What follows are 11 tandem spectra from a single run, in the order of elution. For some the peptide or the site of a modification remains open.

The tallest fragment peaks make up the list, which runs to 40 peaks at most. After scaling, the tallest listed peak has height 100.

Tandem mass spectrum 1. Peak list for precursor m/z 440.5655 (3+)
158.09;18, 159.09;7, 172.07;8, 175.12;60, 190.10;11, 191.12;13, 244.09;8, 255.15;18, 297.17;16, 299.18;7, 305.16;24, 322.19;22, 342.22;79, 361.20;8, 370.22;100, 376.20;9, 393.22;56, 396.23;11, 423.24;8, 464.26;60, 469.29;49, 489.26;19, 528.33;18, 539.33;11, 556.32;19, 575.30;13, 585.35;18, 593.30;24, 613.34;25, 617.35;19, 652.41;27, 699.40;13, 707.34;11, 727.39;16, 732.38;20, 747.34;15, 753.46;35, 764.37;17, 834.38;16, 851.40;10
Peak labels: none made
Sequence: unassigned
Neutral mass: 1318.675 Da

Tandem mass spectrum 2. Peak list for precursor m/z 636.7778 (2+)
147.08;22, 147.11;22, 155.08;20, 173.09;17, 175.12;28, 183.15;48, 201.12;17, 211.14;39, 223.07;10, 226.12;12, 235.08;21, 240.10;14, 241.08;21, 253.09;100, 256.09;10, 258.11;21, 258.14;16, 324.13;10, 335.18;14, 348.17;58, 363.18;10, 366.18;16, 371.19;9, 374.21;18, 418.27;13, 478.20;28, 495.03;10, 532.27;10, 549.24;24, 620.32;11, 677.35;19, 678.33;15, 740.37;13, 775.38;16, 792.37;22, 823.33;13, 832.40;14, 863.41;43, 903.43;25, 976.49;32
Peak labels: none made
Sequence: unassigned
Neutral mass: 1271.541 Da

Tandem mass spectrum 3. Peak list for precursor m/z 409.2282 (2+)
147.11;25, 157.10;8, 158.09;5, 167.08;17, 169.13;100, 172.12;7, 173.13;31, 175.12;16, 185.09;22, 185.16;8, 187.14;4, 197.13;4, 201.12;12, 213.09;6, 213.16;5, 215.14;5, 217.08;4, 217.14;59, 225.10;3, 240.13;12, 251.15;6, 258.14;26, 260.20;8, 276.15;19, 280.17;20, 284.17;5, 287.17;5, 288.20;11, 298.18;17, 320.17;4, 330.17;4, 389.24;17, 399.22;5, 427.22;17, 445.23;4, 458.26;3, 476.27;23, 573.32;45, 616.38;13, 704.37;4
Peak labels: a2 (217.14); y5 (573.32); y2-H2O (258.14); y1 (147.11); y4 (476.27); PSL-H2O internal (280.17); y2 (276.15); y3 (389.24); PSL internal (298.18); PSLE internal (427.22); y5²⁺ (287.17); SLE internal (330.17); y6 (704.37); y4-H2O (458.26)
Sequence: IMPSLEK
Probability: 0.98
PTMs: none
Mass error: +0.4 ppm
Neutral mass: 816.442 Da

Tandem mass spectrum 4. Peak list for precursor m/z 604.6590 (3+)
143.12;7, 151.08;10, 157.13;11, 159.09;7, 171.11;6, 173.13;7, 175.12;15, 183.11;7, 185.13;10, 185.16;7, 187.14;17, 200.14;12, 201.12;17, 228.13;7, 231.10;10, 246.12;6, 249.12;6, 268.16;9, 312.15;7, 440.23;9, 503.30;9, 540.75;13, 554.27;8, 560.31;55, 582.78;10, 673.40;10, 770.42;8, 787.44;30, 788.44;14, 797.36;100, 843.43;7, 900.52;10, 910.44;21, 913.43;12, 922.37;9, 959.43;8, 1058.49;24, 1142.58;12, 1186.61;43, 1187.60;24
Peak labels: none made
Sequence: no peptide assigned
Neutral mass: 1810.955 Da

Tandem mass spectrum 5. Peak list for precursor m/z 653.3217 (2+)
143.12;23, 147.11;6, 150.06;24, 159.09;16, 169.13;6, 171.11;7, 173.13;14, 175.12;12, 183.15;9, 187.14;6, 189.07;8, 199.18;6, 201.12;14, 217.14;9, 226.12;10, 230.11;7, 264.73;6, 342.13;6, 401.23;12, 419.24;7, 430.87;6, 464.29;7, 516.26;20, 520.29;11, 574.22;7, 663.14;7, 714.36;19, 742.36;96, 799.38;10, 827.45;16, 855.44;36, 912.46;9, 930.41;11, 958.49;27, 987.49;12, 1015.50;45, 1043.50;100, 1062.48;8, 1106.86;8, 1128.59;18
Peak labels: none made
Sequence: no reliable match
Neutral mass: 1304.629 Da

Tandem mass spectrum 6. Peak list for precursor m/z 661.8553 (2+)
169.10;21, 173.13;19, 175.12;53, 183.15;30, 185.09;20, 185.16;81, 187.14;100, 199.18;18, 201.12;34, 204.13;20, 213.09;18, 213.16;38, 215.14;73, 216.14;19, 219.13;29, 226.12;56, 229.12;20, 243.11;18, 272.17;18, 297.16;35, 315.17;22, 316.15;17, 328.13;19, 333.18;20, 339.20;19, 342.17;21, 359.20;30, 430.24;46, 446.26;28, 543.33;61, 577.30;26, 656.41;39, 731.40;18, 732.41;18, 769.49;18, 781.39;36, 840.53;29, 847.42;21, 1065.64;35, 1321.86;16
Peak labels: a2 (185.16); b2 (213.16); y7 (781.39); y4 (446.26); y5 (577.30); y3-H2O (315.17); y3 (333.18); y2 (204.13); y3-NH3 (316.15)
Sequence: VLETVGFMLEGK
Probability: 0.95
PTMs: none
Mass error: +0.7 ppm
Neutral mass: 1321.696 Da
Likely co-fragmented peptide: VDFSKPIQPQALLLAPSR, charge 3, m/z 660.71; its peaks: y1 (175.12); y3 (359.20); y4 (430.24); y5 (543.33); y6 (656.41); y7 (769.49); y8 (840.53); y10 (1065.64)

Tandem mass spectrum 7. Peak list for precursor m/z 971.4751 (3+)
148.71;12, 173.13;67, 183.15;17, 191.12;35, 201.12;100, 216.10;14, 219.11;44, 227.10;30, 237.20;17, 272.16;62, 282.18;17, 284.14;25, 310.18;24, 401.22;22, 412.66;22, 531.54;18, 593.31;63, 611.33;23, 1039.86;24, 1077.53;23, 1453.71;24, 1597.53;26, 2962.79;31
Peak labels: none made
Sequence: unassigned
Neutral mass: 2911.403 Da

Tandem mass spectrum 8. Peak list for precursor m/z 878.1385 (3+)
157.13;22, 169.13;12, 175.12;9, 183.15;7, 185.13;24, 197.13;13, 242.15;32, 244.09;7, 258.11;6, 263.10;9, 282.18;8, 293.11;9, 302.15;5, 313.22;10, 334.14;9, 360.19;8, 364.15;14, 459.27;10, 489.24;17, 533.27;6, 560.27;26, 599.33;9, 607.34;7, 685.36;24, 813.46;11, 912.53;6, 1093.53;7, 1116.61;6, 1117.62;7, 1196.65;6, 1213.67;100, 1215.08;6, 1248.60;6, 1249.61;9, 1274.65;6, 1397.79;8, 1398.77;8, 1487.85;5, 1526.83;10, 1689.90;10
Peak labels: none made
Sequence: no peptide assigned
Neutral mass: 2631.394 Da

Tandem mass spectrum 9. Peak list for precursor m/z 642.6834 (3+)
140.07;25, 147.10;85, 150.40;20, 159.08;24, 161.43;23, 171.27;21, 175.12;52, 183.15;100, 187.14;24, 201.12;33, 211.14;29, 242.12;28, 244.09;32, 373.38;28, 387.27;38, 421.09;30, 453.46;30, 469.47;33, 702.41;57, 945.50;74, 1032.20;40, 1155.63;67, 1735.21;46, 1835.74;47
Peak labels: y8 (945.50); y10 (1155.63); y6 (702.41); y1 (175.12); y3 (387.27); b3-H2O (242.12); b2 (159.08)
Sequence: SATIGMPLPINELSDLVR
Probability: 0.90
PTMs: none
Mass error: -0.4 ppm
Neutral mass: 1925.028 Da

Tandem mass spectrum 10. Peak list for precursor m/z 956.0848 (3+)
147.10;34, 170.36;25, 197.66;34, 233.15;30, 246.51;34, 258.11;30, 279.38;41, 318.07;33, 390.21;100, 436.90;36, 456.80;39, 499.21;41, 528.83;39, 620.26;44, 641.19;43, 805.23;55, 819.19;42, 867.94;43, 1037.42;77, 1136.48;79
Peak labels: y4 (390.21); y11 (1136.48); y10 (1037.42); y6 (620.26)
Sequence: C(cam)FPFWQELLSC(cam)YVVNSTDDDASGR
Probability: 0.60
Neutral mass: 2865.233 Da

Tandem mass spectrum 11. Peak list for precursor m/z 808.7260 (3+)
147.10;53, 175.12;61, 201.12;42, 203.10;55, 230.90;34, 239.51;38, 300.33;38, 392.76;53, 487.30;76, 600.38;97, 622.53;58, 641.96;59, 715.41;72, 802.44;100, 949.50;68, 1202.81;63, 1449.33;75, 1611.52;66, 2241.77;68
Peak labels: y8 (802.44); y6 (600.38); y5 (487.30); y7 (715.41); y9 (949.50); y1 (175.12)
Sequence: NEVGENVVDEVGSFFSDIGGVVR
Probability: 0.90
PTMs: none
Mass error: -1.8 ppm
Neutral mass: 2423.156 Da

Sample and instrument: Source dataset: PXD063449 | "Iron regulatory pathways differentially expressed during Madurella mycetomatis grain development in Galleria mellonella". Sample from Madurella mycetomatis. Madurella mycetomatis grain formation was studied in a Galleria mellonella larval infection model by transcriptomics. The sample: strain: MM55; material: mycelia; treatment: iron limitation; time: 7 days; medium: iron-deplete yeast nitrogen base with glucose and glutamine, pH 6.5; extract: SDS lysate, FASP tryptic digest. Enzyme: trypsin. The mass spectrometer used was Q Exactive, with HCD as the fragmentation method.